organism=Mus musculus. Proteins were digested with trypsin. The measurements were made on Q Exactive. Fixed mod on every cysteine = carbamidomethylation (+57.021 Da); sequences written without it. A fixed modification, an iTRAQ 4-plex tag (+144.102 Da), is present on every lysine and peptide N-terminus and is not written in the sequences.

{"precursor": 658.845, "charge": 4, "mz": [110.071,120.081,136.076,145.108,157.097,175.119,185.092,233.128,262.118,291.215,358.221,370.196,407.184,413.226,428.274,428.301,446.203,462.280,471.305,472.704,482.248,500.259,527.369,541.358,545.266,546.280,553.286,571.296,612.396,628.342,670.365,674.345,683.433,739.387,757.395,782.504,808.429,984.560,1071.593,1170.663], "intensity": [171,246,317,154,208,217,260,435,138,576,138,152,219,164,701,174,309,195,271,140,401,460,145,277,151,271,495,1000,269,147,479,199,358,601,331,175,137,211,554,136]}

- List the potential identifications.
  GGPGSAVSPYPSFNVSSDVAALHK - 99%

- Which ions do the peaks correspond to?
    571.296 b6
  428.274 y2
  739.387 b8-H2O
  291.215 y1
  1071.593 y9
  553.286 b6-H2O
  670.365 b7
  500.259 b5
  482.248 b5-H2O
  683.433 y5
  757.395 b8
  136.076 Imm-Y
  446.203 int(PSFN)
  541.358 y3
  612.396 y4
  185.092 int(SP)
  120.081 Imm-F
  984.560 y8
  157.097 int(SP-CO)
  782.504 y6
  110.071 Imm-H
  413.226 b4
  145.108 cleaved tag
  262.118 int(FN)
  808.429 y14++
  1170.663 y10

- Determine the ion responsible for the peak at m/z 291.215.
  The identity of the m/z 291.215 peak is y1: the last residue (K), charge 1+.

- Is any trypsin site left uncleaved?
  There are none.

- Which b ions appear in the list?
  b4, b5, b6, b7 and b8.